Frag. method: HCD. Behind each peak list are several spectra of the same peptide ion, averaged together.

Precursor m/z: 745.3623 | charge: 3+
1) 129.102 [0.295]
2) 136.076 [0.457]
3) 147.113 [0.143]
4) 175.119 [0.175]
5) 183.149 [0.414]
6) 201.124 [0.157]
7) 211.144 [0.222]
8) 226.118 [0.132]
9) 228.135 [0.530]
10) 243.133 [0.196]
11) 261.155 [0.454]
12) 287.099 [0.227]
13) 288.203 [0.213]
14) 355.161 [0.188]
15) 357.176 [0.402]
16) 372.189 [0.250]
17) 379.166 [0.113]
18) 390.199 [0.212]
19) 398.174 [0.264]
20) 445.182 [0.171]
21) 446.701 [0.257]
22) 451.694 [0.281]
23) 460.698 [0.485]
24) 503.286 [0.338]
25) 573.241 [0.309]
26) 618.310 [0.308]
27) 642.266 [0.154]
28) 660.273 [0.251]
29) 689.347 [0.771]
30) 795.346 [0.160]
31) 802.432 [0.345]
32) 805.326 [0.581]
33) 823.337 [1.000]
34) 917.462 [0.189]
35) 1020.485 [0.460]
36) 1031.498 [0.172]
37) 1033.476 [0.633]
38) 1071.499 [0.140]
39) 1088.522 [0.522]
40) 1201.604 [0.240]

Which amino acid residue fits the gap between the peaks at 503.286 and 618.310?
Gap of 115.024 observed, consistent with residue mass 115.027 for aspartate (D).

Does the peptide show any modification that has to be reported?
The answer is no.

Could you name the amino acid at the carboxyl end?
Lysine, written K.

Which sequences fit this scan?
SGYHQSYPILGNDIADIENK (confidence 0.99)

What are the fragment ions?
129.102 -> y1-H2O; 136.076 -> Y immonium; 147.113 -> y1; 183.149 -> internal PI-CO; 211.144 -> internal PI; 243.133 -> internal IE; 261.155 -> y2; 287.099 -> internal GND; 357.176 -> internal IEN; 372.189 -> y3-H2O; 379.166 -> internal QSY; 390.199 -> y3; 445.182 -> b4; 451.694 -> b8-H2O++; 460.698 -> b8++; 503.286 -> y4; 573.241 -> b5; 618.310 -> y5; 642.266 -> b6-H2O; 660.273 -> b6; 689.347 -> y6; 795.346 -> a7; 802.432 -> y7; 805.326 -> b7-H2O; 823.337 -> b7; 917.462 -> y8; 1031.498 -> y9; 1033.476 -> b9; 1071.499 -> y10-NH3; 1088.522 -> y10; 1201.604 -> y11

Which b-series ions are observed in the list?
b4, b5, b6, b7, b8 and b9.

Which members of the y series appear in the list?
y1, y2, y3, y4, y5, y6, y7, y8, y9, y10 and y11.

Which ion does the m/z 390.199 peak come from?
The ion y3 gives the peak at m/z 390.199; it corresponds to the last 3 residues (ENK), charge 1+.